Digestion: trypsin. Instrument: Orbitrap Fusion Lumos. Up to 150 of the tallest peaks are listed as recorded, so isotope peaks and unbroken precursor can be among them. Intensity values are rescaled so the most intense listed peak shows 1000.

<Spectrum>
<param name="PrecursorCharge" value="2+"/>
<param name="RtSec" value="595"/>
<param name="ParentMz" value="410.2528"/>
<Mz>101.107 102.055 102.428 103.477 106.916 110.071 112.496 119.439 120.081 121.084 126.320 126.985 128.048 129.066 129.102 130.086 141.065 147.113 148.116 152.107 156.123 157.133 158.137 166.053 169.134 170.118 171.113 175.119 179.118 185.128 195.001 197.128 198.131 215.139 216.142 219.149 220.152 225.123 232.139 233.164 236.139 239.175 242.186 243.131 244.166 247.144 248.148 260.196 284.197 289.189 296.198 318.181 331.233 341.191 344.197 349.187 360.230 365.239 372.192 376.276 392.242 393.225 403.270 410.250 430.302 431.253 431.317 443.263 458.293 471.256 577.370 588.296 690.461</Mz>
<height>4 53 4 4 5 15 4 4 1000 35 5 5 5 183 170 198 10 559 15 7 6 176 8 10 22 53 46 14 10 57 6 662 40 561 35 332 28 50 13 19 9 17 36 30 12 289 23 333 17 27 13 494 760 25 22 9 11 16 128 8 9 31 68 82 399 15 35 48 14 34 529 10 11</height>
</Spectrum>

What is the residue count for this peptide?
7 amino acid residues.

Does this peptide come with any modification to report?
No, none to report.

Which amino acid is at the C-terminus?
Lysine [K].

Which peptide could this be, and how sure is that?
EIFVAIK (prob. 0.99)

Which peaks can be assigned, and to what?
- 101.107: immonium K
- 102.055: a1+
- 120.081: immonium F
- 121.084: immonium F 13C
- 129.102: y1-H2O+
- 130.086: y1-NH3+
- 147.113: y1+
- 148.116: y1+ 13C
- 157.133: int(AI-CO)
- 158.137: int(AI-CO) 13C
- 171.113: int(VA)
- 185.128: int(AI)
- 215.139: a2+
- 216.142: a2+ 13C
- 219.149: int(FV-CO)
- 220.152: int(FV-CO) 13C
- 225.123: b2-H2O+
- 242.186: y2-H2O+
- 243.131: b2+
- 247.144: int(FV)
- 248.148: int(FV) 13C
- 260.196: y2+
- 284.197: int(VAI)
- 289.189: y5++
- 318.181: int(FVA)
- 331.233: y3+
- 360.230: int(IFV)
- 372.192: b3-H2O+
- 410.250: parent++
- 430.302: y4+
- 471.256: b4-H2O+
- 577.370: y5+
- 690.461: y6+

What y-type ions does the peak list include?
y1, y2, y3, y4, y5 and y6.

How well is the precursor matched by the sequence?
Error +1.0 ppm vs. calculated m/z 410.2524.

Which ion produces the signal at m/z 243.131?
The identity of the m/z 243.131 peak is b2+: the first 2 residues (EI), charge 1+.

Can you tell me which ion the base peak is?
That peak, m/z 120.081, is immonium F: the immonium ion of phenylalanine.